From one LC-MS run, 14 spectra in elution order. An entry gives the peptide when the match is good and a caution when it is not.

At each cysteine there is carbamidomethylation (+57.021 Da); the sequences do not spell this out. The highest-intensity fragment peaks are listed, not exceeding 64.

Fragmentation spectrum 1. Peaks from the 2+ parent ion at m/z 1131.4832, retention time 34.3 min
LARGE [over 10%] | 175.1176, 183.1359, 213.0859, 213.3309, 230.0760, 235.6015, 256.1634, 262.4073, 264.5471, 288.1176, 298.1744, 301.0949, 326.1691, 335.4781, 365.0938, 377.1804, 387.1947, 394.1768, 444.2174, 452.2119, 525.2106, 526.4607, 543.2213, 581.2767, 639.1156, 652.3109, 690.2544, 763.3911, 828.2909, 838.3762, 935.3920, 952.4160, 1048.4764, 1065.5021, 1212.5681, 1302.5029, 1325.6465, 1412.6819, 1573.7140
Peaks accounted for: y1 +R (175.1176), y3 +PD (387.1947), y4 +G (444.2174), y5 +H (581.2767), y6 +A (652.3109), y8 +GE (838.3762), y9 +N (952.4160), y10 +I (1065.5021), y11 +F (1212.5681), y12 +L (1325.6465), y13 +S (1412.6819), b2 +[+26.0157]-EG (213.0859), b3 +I (326.1691), b5 +CG (543.2213), b6 +M[+15.9949] (690.2544), y9-NH3 (935.3920), y10-NH3 (1048.4764), b5-H2O (525.2106), a3 (298.1744), int CGM[+15.9949] (365.0938)
Top candidate: [+26.0157]-EGICGM[+15.9949]CSLFINGEAHGPDR, high, 90%
Matched intensity: 69%
Protein: Succinate dehydrogenase/fumarate reductase iron-sulfur subunit (Fjoh_0675, A5FM51)
Location: 60-79
Observed mass: 2260.952 Da

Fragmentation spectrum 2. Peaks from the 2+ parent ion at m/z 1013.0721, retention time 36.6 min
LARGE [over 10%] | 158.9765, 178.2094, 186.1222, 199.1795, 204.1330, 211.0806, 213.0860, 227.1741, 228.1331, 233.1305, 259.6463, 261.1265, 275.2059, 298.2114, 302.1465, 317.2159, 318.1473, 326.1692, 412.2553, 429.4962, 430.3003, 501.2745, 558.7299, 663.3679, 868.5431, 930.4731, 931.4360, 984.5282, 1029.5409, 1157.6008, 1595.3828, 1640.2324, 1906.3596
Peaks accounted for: y2 +GK (204.1330), y3 +L (317.2159), y4 +I (430.3003), y8 (868.5431), b2 +LL (227.1741), b3 +A (298.2114), b8 (930.4731), b9 +V (1029.5409), b10 +Q (1157.6008), y2-H2O (186.1222), a2 (199.1795), int PD (213.0860), int VQ (228.1331), int PDI (326.1692)
Top candidate: LLAVH[+15.9949]HENVQPDILILGK, very low, 20%; alternatively LLAVHH[+15.9949]ENVQPDILILGK, very low, 20%; alternatively other, low, 60%
Observed mass: 2024.130 Da

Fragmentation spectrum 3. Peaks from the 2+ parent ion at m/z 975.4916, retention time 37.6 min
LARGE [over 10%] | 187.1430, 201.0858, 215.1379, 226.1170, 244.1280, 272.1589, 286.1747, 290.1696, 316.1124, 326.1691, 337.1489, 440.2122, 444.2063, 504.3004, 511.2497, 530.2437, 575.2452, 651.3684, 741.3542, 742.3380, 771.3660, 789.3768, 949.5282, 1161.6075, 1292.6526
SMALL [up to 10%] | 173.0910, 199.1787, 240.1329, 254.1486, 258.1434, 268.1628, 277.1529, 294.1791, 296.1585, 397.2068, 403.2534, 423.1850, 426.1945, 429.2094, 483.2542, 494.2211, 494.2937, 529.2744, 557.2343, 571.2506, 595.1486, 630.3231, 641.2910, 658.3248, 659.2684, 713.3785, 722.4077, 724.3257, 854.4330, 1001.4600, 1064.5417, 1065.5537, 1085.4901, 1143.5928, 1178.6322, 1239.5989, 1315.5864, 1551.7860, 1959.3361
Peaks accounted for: y2 +E[+14.0157]K (290.1696), y3 +I (403.2534), y4 +T (504.3004), y5 +F (651.3684), y6 +A (722.4077), y8 +LN (949.5282), y10 +PD (1161.6075), y11 +M (1292.6526), b2 +TI (215.1379), b3 +A (286.1747), b5 +ED (530.2437), b7 +KM (789.3768), b9 +PD (1001.4600), y2-H2O (272.1589), y10-H2O (1143.5928), b3-H2O (268.1628), b4-H2O (397.2068), b7-H2O (771.3660), a2 (187.1430), int AE-CO (173.0910), int AE (201.0858), int DK (244.1280), int AED (316.1124), int PDL (326.1691), int PDLN (440.2122), int AEDK (444.2063), int PDLNA (511.2497)
Top candidate: TIAEDKMPDLNAFTIE[+14.0157]K, high, 90%
Matched intensity: 67%
Protein: Large ribosomal subunit protein uL11 (rplK, A5FIK2)
Location: 107-123
Observed mass: 1948.969 Da

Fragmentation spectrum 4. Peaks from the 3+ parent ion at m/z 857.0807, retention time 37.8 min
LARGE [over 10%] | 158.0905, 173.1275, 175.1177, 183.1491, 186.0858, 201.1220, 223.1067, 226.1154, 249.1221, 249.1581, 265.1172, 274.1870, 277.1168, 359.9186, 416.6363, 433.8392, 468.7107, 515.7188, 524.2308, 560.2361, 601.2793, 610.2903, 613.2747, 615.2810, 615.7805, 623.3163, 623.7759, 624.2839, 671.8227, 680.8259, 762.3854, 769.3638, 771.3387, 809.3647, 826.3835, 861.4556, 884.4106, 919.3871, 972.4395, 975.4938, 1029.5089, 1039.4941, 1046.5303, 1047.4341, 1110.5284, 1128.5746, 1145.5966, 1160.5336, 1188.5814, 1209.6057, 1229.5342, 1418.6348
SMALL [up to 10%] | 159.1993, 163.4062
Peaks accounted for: y1 +R (175.1177), y2 +V (274.1870), y6 (769.3638), y7 +G (826.3835), y9 +NV (1039.4941), y10 +A (1110.5284), y11 +V (1209.6057), b2 +[+26.0157]-SY (277.1168), b7 (919.3871), b8 +Q (1047.4341), b8(2+) (524.2308), b9 +I (1160.5336), b10(2+) +S (624.2839), b11(2+) +I (680.8259), y1-NH3 (158.0905), y7-CH4SO (762.3854), y7-NH3 (809.3647), y8-CH4SO (861.4556), y9-CH4SO (975.4938), y10-CH4SO (1046.5303), y11-CH4SO (1145.5966), b8-NH3(2+) (515.7188), b10-H2O(2+) (615.2810), b10-NH3(2+) (615.7805), b11-H2O(2+) (671.8227), a2 (249.1221), int IS-CO (173.1275), int AN (186.0858), int IS (201.1220)
Top candidate: [+26.0157]-SYFKDHDQISIVANVGNFSM[+15.9949]VR, high, 85%; alternatively other, very low, 15%
Matched intensity: 71%
Protein: Two component transcriptional regulator, LuxR family (Fjoh_1791, A5FJ00)
Location: 19-40
Observed mass: 2568.220 Da

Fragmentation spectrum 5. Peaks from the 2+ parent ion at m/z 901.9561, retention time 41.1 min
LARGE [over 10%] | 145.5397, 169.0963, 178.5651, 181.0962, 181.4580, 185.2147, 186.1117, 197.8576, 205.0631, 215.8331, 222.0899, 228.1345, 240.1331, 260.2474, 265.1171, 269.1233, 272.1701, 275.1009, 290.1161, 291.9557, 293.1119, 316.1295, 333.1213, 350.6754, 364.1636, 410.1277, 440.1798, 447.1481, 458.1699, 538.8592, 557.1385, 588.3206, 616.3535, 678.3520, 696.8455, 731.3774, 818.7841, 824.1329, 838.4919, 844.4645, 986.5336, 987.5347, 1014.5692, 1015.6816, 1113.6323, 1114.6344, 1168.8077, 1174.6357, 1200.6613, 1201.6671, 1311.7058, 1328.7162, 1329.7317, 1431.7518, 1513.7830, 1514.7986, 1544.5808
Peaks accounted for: y4 (616.3535), y5 +D (731.3774), y6 +I (844.4645), y8 +GI (1014.5692), y9 +V (1113.6323), y10 +S (1200.6613), y11 +Q (1328.7162), y13 +GQ (1513.7830), b3 +AAM[+15.9949] (290.1161), y11-NH3 (1311.7058), b5-NH3 (458.1699), int M[+15.9949]GQ (333.1213), y10 M+1 (1201.6671), y13 M+1 (1514.7986)
Top candidate: AAM[+15.9949]GQQSVGIIDNWLR[+28.0313], high, 85%; alternatively other, very low, 15%
Matched intensity: 39%
Protein: Carbonic anhydrase 2 (Fjoh_4763, A5FAL3)
Location: 107-122
Observed mass: 1801.898 Da

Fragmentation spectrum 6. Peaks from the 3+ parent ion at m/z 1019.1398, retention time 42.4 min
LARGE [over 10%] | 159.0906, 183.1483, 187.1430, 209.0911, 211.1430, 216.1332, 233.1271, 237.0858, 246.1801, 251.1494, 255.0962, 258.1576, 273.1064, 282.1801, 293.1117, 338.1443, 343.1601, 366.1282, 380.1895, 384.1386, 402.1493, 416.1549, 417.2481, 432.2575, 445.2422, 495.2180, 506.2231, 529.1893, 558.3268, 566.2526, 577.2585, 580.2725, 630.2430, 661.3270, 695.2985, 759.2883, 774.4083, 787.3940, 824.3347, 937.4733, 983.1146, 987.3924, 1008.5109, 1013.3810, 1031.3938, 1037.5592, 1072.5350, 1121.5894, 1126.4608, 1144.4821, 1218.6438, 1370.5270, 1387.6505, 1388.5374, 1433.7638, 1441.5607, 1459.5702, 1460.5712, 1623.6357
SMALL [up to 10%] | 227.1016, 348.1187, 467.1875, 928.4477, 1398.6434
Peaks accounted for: y2 +VK (246.1801), y3 +W (432.2575), y5 +ND (661.3270), y6 +I (774.4083), y7 +Y (937.4733), y8 +A (1008.5109), y9 +L (1121.5894), y10 +P (1218.6438), y12 +SK (1433.7638), b2 +[+42.0106]-ET (273.1064), b3 +E (402.1493), b8 (1031.3938), b9 +I (1144.4821), b11 +ED (1388.5374), b12 +A (1459.5702), y18-H2O(2+) (1072.5350), b2-H2O (255.0962), b3-H2O (384.1386), b8-H2O (1013.3810), b9-H2O (1126.4608), b11-H2O (1370.5270), b12-H2O (1441.5607), int PL-CO (183.1483), int PL (211.1430), int SK (216.1332), int HI (251.1494), int PLA (282.1801), int EY (293.1117), int AEH (338.1443), int IND (343.1601), int EHI (380.1895), int NDW (416.1549), int PLAY (445.2422), int EAEH (467.1875), int HIED (495.2180), int YIND (506.2231), int PLAYI (558.3268), imm W (159.0906), b12 M+1 (1460.5712)
Top candidate: [+42.0106]-ETEYEAEHIEDAYSKPLAYINDWVK, moderate, 80%; alternatively other, very low, 20%
Observed mass: 3054.398 Da

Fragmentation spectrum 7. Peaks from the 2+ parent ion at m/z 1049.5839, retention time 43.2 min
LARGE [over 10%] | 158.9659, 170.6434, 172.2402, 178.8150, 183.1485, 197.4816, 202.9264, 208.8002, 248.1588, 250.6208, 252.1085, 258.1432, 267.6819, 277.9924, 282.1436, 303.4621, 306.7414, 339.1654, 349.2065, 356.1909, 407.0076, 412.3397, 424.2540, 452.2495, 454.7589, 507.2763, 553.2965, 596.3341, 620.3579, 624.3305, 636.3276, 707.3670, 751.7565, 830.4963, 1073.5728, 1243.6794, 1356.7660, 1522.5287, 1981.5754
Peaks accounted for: -
Top candidate: unassigned
Observed mass: 2097.153 Da

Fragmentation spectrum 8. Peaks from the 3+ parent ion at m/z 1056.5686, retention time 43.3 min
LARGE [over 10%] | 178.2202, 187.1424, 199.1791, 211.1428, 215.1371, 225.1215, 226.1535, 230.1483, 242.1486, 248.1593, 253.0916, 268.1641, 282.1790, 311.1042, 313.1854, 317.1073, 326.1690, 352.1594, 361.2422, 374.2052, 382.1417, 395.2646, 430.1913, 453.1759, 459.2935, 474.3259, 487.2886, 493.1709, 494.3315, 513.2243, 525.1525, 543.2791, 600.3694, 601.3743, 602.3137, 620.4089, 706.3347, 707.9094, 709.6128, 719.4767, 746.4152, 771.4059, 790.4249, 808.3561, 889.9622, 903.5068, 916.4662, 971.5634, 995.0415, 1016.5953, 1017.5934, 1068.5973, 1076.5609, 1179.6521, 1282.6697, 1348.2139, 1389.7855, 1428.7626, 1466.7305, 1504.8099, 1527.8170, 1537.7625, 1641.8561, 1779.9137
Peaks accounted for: y2 +TK (248.1593), y3 +L (361.2422), y4 +L (474.3259), y7 +SND (790.4249), y8 +I (903.5068), y9 +I (1016.5953), y10 +Y (1179.6521), y12 +PL (1389.7855), y13 +D (1504.8099), y14 +H (1641.8561), y27(2+) (1527.8170), b2 +IQ (242.1486), b3 +A (313.1854), b7 (808.3561), b16(2+) (889.9622), b18(2+) +PL (995.0415), b19(2+) +Y (1076.5609), y2-H2O (230.1483), b2-NH3 (225.1215), int PLA (282.1790), int SND (317.1073), int DPL (326.1690), int VHD (352.1594), int PLY (374.2052), int AFM[+31.9898] (382.1417), int PLAI (395.2646), int ISND (430.1913), int AFM[+31.9898]A (453.1759), int PLYI (487.2886), int PLAIV (494.3315), int PLYII (600.3694), int PKPLAI (620.4089), y9 M+1 (1017.5934)
Top candidate: IQAFM[+31.9898]ANPKPLAIVHDPLYIISNDLLTK, high, 85%; alternatively other, very low, 15%
Matched intensity: 61%
Protein: Dipeptidyl-peptidase (Fjoh_0416, A5FMW8)
Location: 499-526
Observed mass: 3166.684 Da

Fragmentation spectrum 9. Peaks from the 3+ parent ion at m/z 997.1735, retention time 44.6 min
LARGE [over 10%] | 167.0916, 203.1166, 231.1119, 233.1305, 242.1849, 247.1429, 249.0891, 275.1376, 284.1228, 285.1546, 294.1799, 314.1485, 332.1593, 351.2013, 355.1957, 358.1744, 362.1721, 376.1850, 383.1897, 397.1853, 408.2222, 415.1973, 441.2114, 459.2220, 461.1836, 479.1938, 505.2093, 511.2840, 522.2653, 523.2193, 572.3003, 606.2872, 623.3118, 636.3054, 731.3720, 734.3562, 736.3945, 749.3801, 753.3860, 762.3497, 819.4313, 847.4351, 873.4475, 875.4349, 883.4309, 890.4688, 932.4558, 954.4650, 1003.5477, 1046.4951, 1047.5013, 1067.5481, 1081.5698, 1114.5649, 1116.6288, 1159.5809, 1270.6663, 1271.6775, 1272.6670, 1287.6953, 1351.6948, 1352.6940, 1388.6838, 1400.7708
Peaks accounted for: y2 +FK (294.1799), y3 +G (351.2013), y4 +G (408.2222), y5 +N (522.2653), y6 +T (623.3118), y7 +I (736.3945), y8 +M[+15.9949] (883.4309), y9 +A (954.4650), y10 +L (1067.5481), y13 +GNI (1351.6948), b4 (523.2193), b5 +I (636.3054), b13 (1388.6838), y6-NH3 (606.2872), y8-CH4SO (819.4313), y9-CH4SO (890.4688), y10-CH4SO (1003.5477), y11-CH4SO (1116.6288), y13-CH4SO (1287.6953), b4-H2O (505.2093), int PDA (284.1228), int VAN (285.1546), int LAM[+15.9949] (332.1593), int M[+15.9949]IT (362.1721), int PDAV (383.1897), y13 M+1 (1352.6940)
Top candidate: [+42.0106]-TFTMIKPDAVANGHIGNILAM[+15.9949]ITNGGFK, low, 60%; alternatively other, low, 40%
Observed mass: 2988.499 Da

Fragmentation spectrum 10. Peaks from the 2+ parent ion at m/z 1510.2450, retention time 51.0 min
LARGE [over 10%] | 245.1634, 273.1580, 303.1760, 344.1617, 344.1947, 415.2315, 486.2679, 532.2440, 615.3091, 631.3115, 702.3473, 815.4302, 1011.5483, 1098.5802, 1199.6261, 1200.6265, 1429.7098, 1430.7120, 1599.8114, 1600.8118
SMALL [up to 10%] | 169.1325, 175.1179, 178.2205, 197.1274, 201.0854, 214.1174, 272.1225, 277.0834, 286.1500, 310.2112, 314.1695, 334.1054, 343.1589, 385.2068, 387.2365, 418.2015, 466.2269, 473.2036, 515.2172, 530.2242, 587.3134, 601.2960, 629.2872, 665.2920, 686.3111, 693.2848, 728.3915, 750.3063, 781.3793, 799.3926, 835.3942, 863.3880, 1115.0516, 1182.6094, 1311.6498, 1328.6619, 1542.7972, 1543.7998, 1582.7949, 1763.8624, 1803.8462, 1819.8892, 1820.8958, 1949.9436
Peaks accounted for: y1 +R (175.1179), y2 +Q (303.1760), y3 +D (418.2015), y4 +N (532.2440), y5 +V (631.3115), y6 +A (702.3473), y7 +I (815.4302), y9 +PV (1011.5483), y10 +S (1098.5802), y11 +T (1199.6261), y12 +E (1328.6619), y13 +T (1429.7098), y14 +L (1542.7972), y15 +G (1599.8114), y17 +GY (1819.8892), b2 +[+26.0157]-VF (273.1580), b3 +A (344.1947), b4 +A (415.2315), b5 +A (486.2679), b6 +E (615.3091), b7 +I (728.3915), y2-NH3 (286.1500), y4-NH3 (515.2172), y11-NH3 (1182.6094), y12-NH3 (1311.6498), y15-NH3 (1582.7949), a2 (245.1634), a4 (387.2365), a6 (587.3134), int PV-CO (169.1325), int PV (197.1274), int AE (201.0854), int VN (214.1174), int AAE (272.1225), int M[+15.9949]E (277.0834), int IPV (310.2112), int AEI (314.1695), int M[+15.9949]EG (334.1054), int AAAE (343.1589), int PVM[+15.9949] (344.1617), int AAEI (385.2068), int PVM[+15.9949]E (473.2036), int PVM[+15.9949]EG (530.2242), int PVM[+15.9949]EGY (693.2848), y11 M+1 (1200.6265), y13 M+1 (1430.7120), y14 M+1 (1543.7998), y15 M+1 (1600.8118), y17 M+1 (1820.8958)
Top candidate: [+26.0157]-VFAAAEIPVM[+15.9949]EGYGLTETSPVIAVNDQR, high, 90%
Matched intensity: 94%
Protein: AMP-dependent synthetase and ligase (Fjoh_4728, A5FAN8)
Location: 353-380
Observed mass: 3018.475 Da

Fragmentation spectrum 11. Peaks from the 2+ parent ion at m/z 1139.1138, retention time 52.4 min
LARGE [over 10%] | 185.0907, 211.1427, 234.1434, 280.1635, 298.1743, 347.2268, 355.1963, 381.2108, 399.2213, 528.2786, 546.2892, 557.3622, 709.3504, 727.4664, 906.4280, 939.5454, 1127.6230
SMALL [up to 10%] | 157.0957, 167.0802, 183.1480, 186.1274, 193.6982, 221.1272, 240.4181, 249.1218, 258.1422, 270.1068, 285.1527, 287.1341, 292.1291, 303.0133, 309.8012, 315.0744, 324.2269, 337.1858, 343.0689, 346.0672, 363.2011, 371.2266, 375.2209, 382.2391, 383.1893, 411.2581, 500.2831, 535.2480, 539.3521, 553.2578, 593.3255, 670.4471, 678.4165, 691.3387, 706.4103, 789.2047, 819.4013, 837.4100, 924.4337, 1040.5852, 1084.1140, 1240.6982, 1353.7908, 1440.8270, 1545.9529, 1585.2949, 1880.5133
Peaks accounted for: y2 +SK (234.1434), y3 +L (347.2268), y5 +PL (557.3622), y6 +L (670.4471), y7 +G (727.4664), y9 +PD (939.5454), y10 +T (1040.5852), y11 +S (1127.6230), y12 +L (1240.6982), y13 +L (1353.7908), y14 +S (1440.8270), b2 +[+26.0157]-AS (185.0907), b3 +I (298.1743), b4 +T (399.2213), b5 +F (546.2892), b6 +Y (709.3504), b7 +Q (837.4100), b8 +S (924.4337), y5-H2O (539.3521), b2-H2O (167.0802), b3-H2O (280.1635), b4-H2O (381.2108), b5-H2O (528.2786), b6-H2O (691.3387), b7-H2O (819.4013), b8-H2O (906.4280), a2 (157.0957), a4 (371.2266), int LP-CO (183.1480), int LP (211.1427), int TF-CO (221.1272), int TF (249.1218), int PDG (270.1068), int YQ (292.1291), int LPL (324.2269), int PDGL (383.1893), int PLLS (411.2581), int PDGLPL (593.3255)
Top candidate: [+26.0157]-ASITFYQSLLSTPDGLPLLSK, high, 90%
Matched intensity: 84%
Protein: Beta-lactamase (Fjoh_4807, A5FAG4)
Location: 147-167
Observed mass: 2276.213 Da

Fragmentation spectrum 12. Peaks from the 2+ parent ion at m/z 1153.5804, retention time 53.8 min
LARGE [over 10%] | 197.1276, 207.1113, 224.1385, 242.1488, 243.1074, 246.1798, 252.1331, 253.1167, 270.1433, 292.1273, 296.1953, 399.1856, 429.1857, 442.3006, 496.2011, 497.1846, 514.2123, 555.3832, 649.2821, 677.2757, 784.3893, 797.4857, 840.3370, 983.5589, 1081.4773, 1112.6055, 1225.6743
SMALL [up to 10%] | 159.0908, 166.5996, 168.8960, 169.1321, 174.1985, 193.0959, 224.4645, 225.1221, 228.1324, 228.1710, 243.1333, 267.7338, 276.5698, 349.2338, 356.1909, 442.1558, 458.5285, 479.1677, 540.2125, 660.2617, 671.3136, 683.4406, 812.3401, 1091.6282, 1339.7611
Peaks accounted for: y2 +VK (246.1798), y4 +PV (442.3006), y5 +L (555.3832), y6 +Q (683.4406), y7 +N (797.4857), y8 +W (983.5589), y9 +E (1112.6055), b2 +[+42.0106]-NL (270.1433), b3 +E (399.1856), b4 +D (514.2123), b5 +Y (677.2757), b6 +Y (840.3370), b8 +QI (1081.4773), y2-H2O (228.1710), b2-H2O (252.1331), b2-NH3 (253.1167), b4-H2O (496.2011), b4-NH3 (497.1846), a2 (242.1488), a5 (649.2821), a6 (812.3401), int PV-CO (169.1321), int PV (197.1276), int LE-H2O (225.1221), int NQ (243.1074), int LE (243.1333), int YQ (292.1273), int PVV (296.1953), int NQL (356.1909), int WNQ (429.1857), int DYY (442.1558), imm W (159.0908)
Top candidate: [+42.0106]-NLEDYYQILEWNQLPVVK, moderate, 80%; alternatively other, very low, 20%
Observed mass: 2305.146 Da

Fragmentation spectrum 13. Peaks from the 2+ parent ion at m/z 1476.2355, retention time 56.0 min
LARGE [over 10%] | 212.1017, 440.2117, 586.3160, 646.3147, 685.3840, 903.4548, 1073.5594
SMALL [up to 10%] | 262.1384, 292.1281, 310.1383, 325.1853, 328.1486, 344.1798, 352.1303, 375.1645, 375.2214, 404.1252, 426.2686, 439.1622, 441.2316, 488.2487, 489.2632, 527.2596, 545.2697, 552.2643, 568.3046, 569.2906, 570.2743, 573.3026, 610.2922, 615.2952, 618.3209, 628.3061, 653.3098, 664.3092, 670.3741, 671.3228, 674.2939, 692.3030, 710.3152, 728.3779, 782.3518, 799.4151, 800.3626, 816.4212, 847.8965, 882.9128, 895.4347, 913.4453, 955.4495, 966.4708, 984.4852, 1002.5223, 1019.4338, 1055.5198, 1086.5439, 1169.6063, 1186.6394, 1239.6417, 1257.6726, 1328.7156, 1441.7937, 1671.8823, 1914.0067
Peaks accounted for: y2 +DK (262.1384), y3 +I (375.2214), y4 +N (489.2632), y5 +P (586.3160), y6 +V (685.3840), y7 +M (816.4212), y8 +S (903.4548), y9 +V (1002.5223), y10 +A (1073.5594), y11 +L (1186.6394), y12 +A (1257.6726), y13 +A (1328.7156), y14 +I (1441.7937), y16 +TE (1671.8823), y18 +LE (1914.0067), b7 (710.3152), y5-H2O (568.3046), y5-NH3 (569.2906), y11-NH3 (1169.6063), b5-H2O (488.2487), b6-H2O (545.2697), b7-CH4SO (646.3147), b7-H2O (692.3030), b11-CH4SO (1086.5439), int PN (212.1017), int SFG (292.1281), int PTE-H2O (310.1383), int PNI (325.1853), int PTE (328.1486), int TEL (344.1798), int FGM[+15.9949] (352.1303), int SFGM[+15.9949] (439.1622), int PNID (440.2117), int PTEL (441.2316), int PTELE (570.2743), int PTELET (671.3228)
Top candidate: LGTSFGM[+15.9949]PTELETEIAALAVSMVPNIDK with an M+1 precursor, very high, 99%
Matched intensity: 78%
Protein: Glutamate-1-semialdehyde 2,1-aminomutase (hemL, A5FIM3)
Location: 83-110
Observed mass: 2950.456 Da (M+1 peak)

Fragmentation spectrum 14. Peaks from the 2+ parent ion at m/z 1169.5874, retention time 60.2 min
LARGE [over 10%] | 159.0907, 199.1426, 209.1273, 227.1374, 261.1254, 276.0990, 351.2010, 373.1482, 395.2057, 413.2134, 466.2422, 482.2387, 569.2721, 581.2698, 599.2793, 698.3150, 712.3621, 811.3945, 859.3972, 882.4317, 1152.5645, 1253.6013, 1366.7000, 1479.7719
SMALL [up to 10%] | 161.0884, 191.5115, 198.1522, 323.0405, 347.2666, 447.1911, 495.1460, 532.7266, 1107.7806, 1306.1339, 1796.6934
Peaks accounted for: y3 +GFK (351.2010), y4 +M (482.2387), y5 +S (569.2721), y6 +E (698.3150), y7 +L (811.3945), y8 +A (882.4317), y11 +GNV (1152.5645), y12 +T (1253.6013), y13 +L (1366.7000), y14 +I (1479.7719), b2 +[+26.0157]-IS (227.1374), b3 +W (413.2134), b5 +AD (599.2793), b6 +L (712.3621), b7 +M[+15.9949] (859.3972), b2-H2O (209.1273), b3-H2O (395.2057), b4-H2O (466.2422), b5-H2O (581.2698), a2 (199.1426), int LM[+15.9949] (261.1254), int SMG (276.0990), int WAD (373.1482), int ADLM[+15.9949] (447.1911), imm W (159.0907)
Top candidate: [+26.0157]-ISWADLM[+15.9949]ILTGNVALESMGFK, high, 90%
Matched intensity: 88%
Protein: Catalase-peroxidase (katG, A5FD11)
Location: 152-172
Observed mass: 2337.160 Da

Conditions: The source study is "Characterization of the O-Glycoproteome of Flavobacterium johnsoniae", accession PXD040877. The sample under study is from Flavobacterium johnsoniae UW101. The sample: strain: UW101; material: soluble fraction; extract: SDS-PAGE gel bands, trypsin digest. Digestion: trypsin. Source instrument: Orbitrap Fusion Lumos.